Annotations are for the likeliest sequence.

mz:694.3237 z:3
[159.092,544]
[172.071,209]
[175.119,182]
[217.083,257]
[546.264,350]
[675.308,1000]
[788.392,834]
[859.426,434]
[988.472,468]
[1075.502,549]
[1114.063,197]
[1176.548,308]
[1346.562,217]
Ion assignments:
y1+ 175.119
y4+ 546.264
y5+ 675.308
y6+ 788.392
y7+ 859.426
y8+ 988.472
y9+ 1075.502
y10+ 1176.548
b2+ 172.071
internal-DT 217.083
immonium W 159.092
Candidate: NGFDTAIWTSEALEENQR - 99%
Mods: none
Formula: C89H133N25O33
Mass error: -0.2 ppm
Backbone bonds with an ion: 9 of 17
Protein match: Aldose 1-epimerase (RvY_05967-1, A0A1D1UXF1)
Position in protein: 128-145
Organism: Ramazzottius varieornatus
Measured neutral mass: 2079.949 Da
Order taken from the database: N1-G2, F3-W8, E15-Q17

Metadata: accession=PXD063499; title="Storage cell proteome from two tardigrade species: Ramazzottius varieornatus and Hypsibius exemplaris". Organisms in this study: Ramazzottius varieornatus and Hypsibius exemplaris. The sample: material: storage cells; treatment: starved 48 h. Digestion: trypsin. Run on Orbitrap Exploris 480, fragmented with HCD.